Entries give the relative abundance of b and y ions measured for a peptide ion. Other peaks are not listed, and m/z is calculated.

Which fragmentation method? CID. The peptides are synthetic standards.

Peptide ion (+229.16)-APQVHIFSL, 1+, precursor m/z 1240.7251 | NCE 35
398.260 10 b2
526.319 150 b3
616.345 60 y5
625.387 340 b4
715.414 30 y6
762.446 949 b5
875.530 999 b6
940.525 689 y8
1022.598 679 b7
1109.630 280 b8

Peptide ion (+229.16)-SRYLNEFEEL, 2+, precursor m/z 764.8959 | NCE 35
432.250 40 b5^2+
473.303 20 b2
496.772 210 b6^2+
570.306 100 b7^2+
634.827 689 b8^2+
636.367 20 b3
699.349 999 b9^2+
749.451 40 b4
863.494 40 b5
992.536 80 b6
1139.605 60 b7
1268.647 80 b8
1397.690 10 b9

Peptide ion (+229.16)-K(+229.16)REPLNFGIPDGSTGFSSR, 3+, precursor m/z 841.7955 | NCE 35
372.268 47 b2^2+
457.204 16 y9^2+
485.316 16 b4^2+
505.731 62 y10^2+
541.858 47 b5^2+
553.273 47 y5
587.428 94 b1
590.783 94 y12^2+
598.879 109 b6^2+
654.321 47 y6
664.318 78 y13^2+
672.414 125 b7^2+
700.924 390 b8^2+
721.339 31 y14^2+
741.353 78 y7
743.529 515 b2
757.466 421 b9^2+
777.881 62 y15^2+
798.374 999 y8
805.993 78 b10^2+
826.407 62 y16^2+
872.572 31 b3
890.929 16 y17^2+
892.017 16 b12^2+
913.401 140 y9
968.979 47 y18^2+
969.625 47 b4
986.057 31 b14^2+
1010.454 562 y10
1014.568 94 b15^2+
1082.709 31 b5
1088.102 47 b16^2+
1123.538 47 y11
1131.618 16 b17^2+
1175.134 94 b18^2+
1180.559 78 y12
1196.752 31 b6
1327.628 47 y13
1513.926 47 b9
1651.807 31 y16

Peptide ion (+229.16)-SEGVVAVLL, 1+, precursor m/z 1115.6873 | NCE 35
446.245 40 b2
503.266 50 b3
602.335 170 b4
701.403 220 b5
772.440 440 b6
871.509 999 b7
984.593 839 b8

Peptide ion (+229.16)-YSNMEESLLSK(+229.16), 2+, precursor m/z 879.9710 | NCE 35
376.276 460 y1
393.234 380 b1
453.279 20 y6^2+
463.308 959 y2
480.266 200 b2
576.392 759 y3
594.308 430 b3
689.476 340 y4
725.349 450 b4
776.508 999 y5
854.392 829 b5
905.551 659 y6
983.434 909 b6
1034.593 589 y7
1070.466 519 b7
1165.634 659 y8
1183.550 609 b8
1279.677 300 y9
1296.634 739 b9
1366.708 789 y10
1383.666 250 b10

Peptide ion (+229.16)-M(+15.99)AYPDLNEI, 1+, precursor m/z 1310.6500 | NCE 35
377.206 45 b1
448.243 135 b2
611.306 965 b3
700.351 292 y6
708.359 22 b4
823.386 999 b5
863.415 191 y7
934.452 90 y8
936.470 427 b6
1050.513 382 b7
1179.555 932 b8

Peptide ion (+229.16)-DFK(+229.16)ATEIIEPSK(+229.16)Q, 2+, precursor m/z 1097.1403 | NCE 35
345.197 40 b1
492.266 10 b2
504.334 40 y2
575.829 30 b6^2+
591.366 30 y3
632.371 20 b7^2+
688.419 799 y4
688.913 200 b8^2+
753.434 40 b9^2+
801.961 10 b10^2+
817.462 190 y5
849.523 160 b3
851.511 90 y11^2+
920.561 100 b4
925.045 999 y12^2+
930.546 180 y6
1021.608 50 b5
1024.106 440 b12^2+
1043.630 160 y7
1150.651 240 b6
1172.672 50 y8
1263.735 230 b7
1273.720 90 y9
1344.757 100 y10
1376.819 280 b8
1505.862 589 b9
1689.946 20 b11
1702.015 10 y11
1849.083 20 y12

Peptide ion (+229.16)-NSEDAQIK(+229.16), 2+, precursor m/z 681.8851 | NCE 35
344.213 558 b1
344.731 147 y4^2+
376.276 808 y1
431.245 118 b2
466.766 29 y6^2+
489.360 602 y2
510.282 29 y7^2+
560.288 367 b3
617.418 632 y3
675.315 999 b4
688.456 955 y4
746.352 176 b5
803.482 338 y5
874.410 588 b6
932.525 176 y6
987.494 485 b7
1019.557 279 y7

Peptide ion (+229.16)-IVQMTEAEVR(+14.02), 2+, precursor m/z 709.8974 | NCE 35
288.203 300 y2
343.254 579 b1
359.690 10 y6^2+
417.246 30 y3
442.323 410 b2
488.283 370 y4
489.240 110 y8^2+
570.381 440 b3
617.325 130 y5
701.422 819 b4
718.373 120 y6
802.469 150 b5
849.413 290 y7
931.512 440 b6
977.472 440 y8
1002.549 190 b7
1076.541 999 y9
1131.592 629 b8
1230.660 290 b9